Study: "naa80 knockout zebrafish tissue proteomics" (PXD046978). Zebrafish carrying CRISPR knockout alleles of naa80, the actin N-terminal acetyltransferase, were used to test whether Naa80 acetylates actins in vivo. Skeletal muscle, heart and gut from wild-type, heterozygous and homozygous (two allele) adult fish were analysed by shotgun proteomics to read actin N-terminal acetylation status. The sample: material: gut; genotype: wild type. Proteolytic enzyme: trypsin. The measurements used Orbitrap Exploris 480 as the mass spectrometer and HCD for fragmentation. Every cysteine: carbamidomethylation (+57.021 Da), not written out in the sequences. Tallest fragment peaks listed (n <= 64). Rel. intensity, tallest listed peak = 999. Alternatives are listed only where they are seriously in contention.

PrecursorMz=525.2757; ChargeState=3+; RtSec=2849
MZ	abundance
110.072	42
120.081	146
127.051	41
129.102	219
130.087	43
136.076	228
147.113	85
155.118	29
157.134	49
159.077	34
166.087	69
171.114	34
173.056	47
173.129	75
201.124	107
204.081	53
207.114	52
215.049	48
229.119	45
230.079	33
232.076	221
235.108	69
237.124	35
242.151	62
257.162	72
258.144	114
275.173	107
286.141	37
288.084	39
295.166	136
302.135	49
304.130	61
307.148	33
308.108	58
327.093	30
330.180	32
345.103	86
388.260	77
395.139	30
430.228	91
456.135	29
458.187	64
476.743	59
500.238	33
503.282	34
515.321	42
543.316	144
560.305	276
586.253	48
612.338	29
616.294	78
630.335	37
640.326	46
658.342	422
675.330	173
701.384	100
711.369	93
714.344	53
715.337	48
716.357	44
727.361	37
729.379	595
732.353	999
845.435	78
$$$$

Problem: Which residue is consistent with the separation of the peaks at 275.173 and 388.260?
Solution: The residue mass of leucine or isoleucine (L/I) is 113.084, which matches the gap of 113.087.

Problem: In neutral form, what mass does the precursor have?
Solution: 1572.805 Da, obtained as 3 × (m/z − 1.00728).

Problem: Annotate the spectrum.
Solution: y1 +K = 147.113, y2 +Q = 275.173, y3 +L = 388.260, y4 +D = 503.282, y5 +G = 560.305, y6 +D = 675.330, y7 +G = 732.353, y8 +L = 845.435, b4 = 430.228, b5 +I = 543.316, b6 +D = 658.342, b7 +A = 729.379, y1-H2O = 129.102, y1-NH3 = 130.087, y2-H2O = 257.162, y2-NH3 = 258.144, b6-H2O = 640.326, b7-H2O = 711.369, a5 = 515.321, a7 = 701.384, internal LG = 171.114, internal GD = 173.056, internal ID-CO = 201.124, internal ID = 229.119, internal GDG = 230.079, internal LQ = 242.151, internal LGD = 286.141, internal DGD = 288.084, internal TEA = 302.135, internal GDGD = 345.103

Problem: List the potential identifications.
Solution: KTEAIDALGDGDLQK
P(correct): 99%

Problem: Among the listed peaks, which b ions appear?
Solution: b4, b5, b6 and b7.

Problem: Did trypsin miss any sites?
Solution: Cleavage did not occur after K1; the total is 1.

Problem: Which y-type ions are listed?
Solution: y1, y2, y3, y4, y5, y6, y7 and y8.

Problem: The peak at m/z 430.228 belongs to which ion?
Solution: You are looking at b4 at m/z 430.228, which corresponds to the first 4 residues (KTEA), charge 1+.